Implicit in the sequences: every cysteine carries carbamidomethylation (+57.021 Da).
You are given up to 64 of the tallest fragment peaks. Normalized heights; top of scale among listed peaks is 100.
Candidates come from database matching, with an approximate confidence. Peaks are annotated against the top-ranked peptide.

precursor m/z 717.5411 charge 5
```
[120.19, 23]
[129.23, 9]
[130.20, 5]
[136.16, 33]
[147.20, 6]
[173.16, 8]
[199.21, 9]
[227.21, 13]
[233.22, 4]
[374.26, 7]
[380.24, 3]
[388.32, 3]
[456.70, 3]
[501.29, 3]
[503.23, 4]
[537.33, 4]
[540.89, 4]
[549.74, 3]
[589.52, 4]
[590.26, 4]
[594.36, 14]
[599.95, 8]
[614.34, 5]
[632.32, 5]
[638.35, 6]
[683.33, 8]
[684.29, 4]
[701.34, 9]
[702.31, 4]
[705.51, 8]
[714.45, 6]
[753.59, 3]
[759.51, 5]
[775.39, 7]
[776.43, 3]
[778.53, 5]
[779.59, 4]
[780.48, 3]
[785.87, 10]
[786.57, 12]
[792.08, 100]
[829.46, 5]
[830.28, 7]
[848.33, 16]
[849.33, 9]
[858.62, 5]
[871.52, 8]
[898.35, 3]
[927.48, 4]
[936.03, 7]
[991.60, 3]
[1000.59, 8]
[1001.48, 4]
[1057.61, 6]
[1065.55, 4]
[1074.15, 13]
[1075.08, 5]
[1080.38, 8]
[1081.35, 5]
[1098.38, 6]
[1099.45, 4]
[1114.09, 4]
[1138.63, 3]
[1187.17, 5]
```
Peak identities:
immonium F 120.19
y1-H2O 129.23
immonium Y 136.16
y1 147.20
y3 374.26
b4 501.29
y4 537.33
y10^2+ 599.95
b5 614.34
y5 638.35
b6-H2O 683.33
b6 701.34
b6 13C 702.31
y6 775.39
y6 13C 776.43
y19-H2O^3+ 785.87
y19^3+ 792.08
b7 848.33
b7 13C 849.33
y14^2+ 871.52
y15^2+ 936.03
y16^2+ 1000.59
y17^2+ 1074.15
b9-H2O or y9-NH3 1080.38
b9 1098.38
b9 13C 1099.45
y18^2+ 1138.63
y19^2+ 1187.17
Potential peptides:
  KNEELSFYSLPEFEEWKNDTANHHTYNIK (99%)
PTMs: none | Matched intensity: 63% | Backbone bonds with an ion: 17 of 28 | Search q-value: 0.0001 | Species: Drosophila melanogaster | Measured neutral mass: 3582.669 Da | Residues the ladder does not order: K1-E4, Y8-S9, W16-D19, T20-H23, N27-I28

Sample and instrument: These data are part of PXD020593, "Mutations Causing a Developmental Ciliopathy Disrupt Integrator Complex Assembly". Species listed for the study: Drosophila melanogaster and Homo sapiens. Sample conditions: strain: S2. Peptides were generated by digestion with trypsin. These spectra were measured on Orbitrap Fusion. MS2 resolution: low (0.5 m/z tolerance).